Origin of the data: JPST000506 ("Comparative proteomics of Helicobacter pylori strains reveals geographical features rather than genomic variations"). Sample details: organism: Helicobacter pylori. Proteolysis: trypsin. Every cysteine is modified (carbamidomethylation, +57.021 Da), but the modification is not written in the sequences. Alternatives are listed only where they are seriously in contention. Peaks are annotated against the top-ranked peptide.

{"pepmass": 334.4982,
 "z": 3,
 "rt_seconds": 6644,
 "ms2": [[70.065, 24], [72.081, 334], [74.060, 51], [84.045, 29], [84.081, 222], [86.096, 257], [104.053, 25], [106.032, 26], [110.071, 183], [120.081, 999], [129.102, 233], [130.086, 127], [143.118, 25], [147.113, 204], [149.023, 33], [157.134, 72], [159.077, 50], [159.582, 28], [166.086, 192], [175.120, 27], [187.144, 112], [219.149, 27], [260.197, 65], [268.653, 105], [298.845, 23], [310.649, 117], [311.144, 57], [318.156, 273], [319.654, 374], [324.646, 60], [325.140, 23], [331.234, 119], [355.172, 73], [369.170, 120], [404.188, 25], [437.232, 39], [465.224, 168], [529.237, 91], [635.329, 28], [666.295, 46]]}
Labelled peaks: immonium V 72.081, immonium E-H2O 84.045, immonium H 110.071, immonium F 120.081, y1 166.086, b5-H2O++ 324.646, b5-NH3++ 325.140, b6++ 369.170, b4 529.237, b5 666.295
Best match: ERENHAVF
Conf.: 95%
Modifications: none; Theoretical neutral mass: 1000.4726 Da; Mass error: +0.1 ppm; Matched intensity: 41%; Bonds covered: 4 of 7; Organism: Helicobacter pylori